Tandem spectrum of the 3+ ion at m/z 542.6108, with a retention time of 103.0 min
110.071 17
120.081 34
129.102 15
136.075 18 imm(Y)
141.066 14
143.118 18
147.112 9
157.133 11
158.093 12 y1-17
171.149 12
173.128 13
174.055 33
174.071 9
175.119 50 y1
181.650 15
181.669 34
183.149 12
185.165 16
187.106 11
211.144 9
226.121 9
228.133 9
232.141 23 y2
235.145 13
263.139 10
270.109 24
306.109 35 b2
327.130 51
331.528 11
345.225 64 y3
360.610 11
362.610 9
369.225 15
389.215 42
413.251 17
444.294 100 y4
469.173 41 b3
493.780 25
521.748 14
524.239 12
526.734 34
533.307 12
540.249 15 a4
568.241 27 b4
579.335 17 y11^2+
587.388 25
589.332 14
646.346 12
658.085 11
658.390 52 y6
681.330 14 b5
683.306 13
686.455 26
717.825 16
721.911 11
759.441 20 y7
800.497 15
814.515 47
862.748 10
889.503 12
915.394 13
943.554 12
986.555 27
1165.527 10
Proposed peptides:
1. SW[Dioxidation]YVIDATDVVLGR: probable
Theoretical neutral mass: 1624.8097 Da
Precursor mass error: +0.5 ppm
Intensity explained: 36%
Bonds covered: 10 of 13
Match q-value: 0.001
Order not fixed by the main ion series: S1-W2, D6-A7, D9-V10

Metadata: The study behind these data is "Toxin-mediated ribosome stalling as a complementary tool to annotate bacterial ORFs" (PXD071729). Source organism: Mycobacterium tuberculosis H37Rv. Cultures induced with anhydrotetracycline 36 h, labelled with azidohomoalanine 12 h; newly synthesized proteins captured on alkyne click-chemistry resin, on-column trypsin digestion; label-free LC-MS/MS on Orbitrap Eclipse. The sample was digested using trypsin. The instrument used was Orbitrap Eclipse.